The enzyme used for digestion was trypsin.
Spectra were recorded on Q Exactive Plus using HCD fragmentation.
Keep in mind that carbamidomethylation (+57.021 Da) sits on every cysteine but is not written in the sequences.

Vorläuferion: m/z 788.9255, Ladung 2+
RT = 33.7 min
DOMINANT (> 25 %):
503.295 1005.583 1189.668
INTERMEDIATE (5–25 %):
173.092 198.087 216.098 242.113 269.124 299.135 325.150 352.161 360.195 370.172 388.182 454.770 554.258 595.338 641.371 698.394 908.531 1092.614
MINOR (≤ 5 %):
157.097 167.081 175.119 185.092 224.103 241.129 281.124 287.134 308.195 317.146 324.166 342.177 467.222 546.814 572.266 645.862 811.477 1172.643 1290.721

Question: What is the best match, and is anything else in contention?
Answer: AGSATPSPPIGPALGQR (0.99)

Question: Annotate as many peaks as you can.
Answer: 175.119 y1+; 360.195 y3+; 641.371 y6+; 698.394 y7+; 811.477 y8+; 908.531 y9+; 454.770 y9++; 1005.583 y10+; 503.295 y10++; 1092.614 y11+; 546.814 y11++; 1189.668 y12+; 595.338 y12++; 1290.721 y13+; 645.862 y13++; 216.098 b3+; 287.134 b4+; 388.182 b5+; 572.266 b7+; 1172.643 y12-NH3+; 198.087 b3-H2O+; 269.124 b4-H2O+; 370.172 b5-H2O+; 467.222 b6-H2O+; 554.258 b7-H2O+; 157.097 PS-CO internal; 167.081 PS-H2O internal; 173.092 AT internal; 185.092 PS internal; 308.195 PPI internal; 317.146 GSAT internal

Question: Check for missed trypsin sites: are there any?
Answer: Zero missed sites.